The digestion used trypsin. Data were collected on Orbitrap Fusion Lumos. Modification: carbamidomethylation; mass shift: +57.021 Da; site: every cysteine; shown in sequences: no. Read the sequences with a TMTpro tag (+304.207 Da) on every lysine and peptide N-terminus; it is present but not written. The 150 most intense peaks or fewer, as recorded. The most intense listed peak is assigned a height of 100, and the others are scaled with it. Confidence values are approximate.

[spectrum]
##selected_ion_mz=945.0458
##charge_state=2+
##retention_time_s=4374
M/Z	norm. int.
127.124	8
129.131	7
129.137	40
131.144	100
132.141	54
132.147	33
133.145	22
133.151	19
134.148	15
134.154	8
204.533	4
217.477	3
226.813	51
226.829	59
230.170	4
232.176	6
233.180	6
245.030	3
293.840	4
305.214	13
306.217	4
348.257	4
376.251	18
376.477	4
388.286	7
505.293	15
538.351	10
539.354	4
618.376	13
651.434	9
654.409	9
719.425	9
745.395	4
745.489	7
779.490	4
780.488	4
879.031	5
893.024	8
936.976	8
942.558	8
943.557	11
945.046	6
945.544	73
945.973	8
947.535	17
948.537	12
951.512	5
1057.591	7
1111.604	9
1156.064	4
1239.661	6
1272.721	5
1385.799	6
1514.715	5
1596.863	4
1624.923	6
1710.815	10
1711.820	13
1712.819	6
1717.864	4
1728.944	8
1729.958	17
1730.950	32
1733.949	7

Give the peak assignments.
reporter ion (131.144), reporter ion (132.141), reporter ion (129.137), reporter ion (132.147), reporter ion (133.145), reporter ion (133.151), b1 (376.251), b6 (947.535), reporter ion (134.148), b2 (505.293), cleaved tag (305.214), b3 (618.376), b6 13C (948.537), y2 (538.351), y3 (651.434), b4 (719.425), reporter ion (127.124), y5 (942.558), reporter ion (134.154), reporter ion (129.131), y6 (1057.591), p++ (945.046), cleaved tag 13C (306.217), y4 (779.490), y4 13C (780.488), y2 13C (539.354), a1 (348.257)

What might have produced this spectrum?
{"AEITLDYQLKS": 0.99}

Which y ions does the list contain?
y2, y3, y4, y5 and y6.

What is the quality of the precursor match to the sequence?
The mass error is -1.7 ppm, as the calculated m/z is 945.0474.

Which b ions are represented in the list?
b1, b2, b3, b4 and b6.